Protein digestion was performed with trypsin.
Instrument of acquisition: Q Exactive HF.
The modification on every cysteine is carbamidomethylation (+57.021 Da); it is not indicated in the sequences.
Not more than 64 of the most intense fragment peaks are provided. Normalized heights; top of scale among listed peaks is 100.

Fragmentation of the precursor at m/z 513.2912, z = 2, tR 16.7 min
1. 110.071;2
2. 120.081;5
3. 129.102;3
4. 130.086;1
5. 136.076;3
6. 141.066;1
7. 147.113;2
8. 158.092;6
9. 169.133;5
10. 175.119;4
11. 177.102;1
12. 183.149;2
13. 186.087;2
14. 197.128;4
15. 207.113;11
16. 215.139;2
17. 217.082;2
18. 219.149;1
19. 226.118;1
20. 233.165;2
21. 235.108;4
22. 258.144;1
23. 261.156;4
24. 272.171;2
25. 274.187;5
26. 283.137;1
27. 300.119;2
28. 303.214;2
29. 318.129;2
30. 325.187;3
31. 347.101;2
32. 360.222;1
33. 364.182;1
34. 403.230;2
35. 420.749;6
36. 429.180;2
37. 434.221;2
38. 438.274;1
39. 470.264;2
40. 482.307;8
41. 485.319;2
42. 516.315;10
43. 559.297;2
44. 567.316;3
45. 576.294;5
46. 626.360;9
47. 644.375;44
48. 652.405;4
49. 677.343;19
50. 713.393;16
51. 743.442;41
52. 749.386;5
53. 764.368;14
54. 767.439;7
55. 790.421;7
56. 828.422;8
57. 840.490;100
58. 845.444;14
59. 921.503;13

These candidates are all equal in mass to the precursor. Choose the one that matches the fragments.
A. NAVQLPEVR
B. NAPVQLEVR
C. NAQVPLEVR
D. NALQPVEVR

NAPVQLEVR (B).

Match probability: 0.99
Fragment assignments: [(840.490, "y7"), (644.375, "y5"), (743.442, "y6"), (516.315, "y4"), (626.360, "y5-H2O"), (420.749, "y7(2+)"), (158.092, "a2"), (169.133, "int. PV-CO"), (274.187, "y2"), (197.128, "int. PV"), (175.119, "y1"), (325.187, "int. PVQ"), (567.316, "int. PVQLE"), (403.230, "y3"), (470.264, "int. VQLE"), (186.087, "b2"), (438.274, "int. PVQL"), (283.137, "b3")]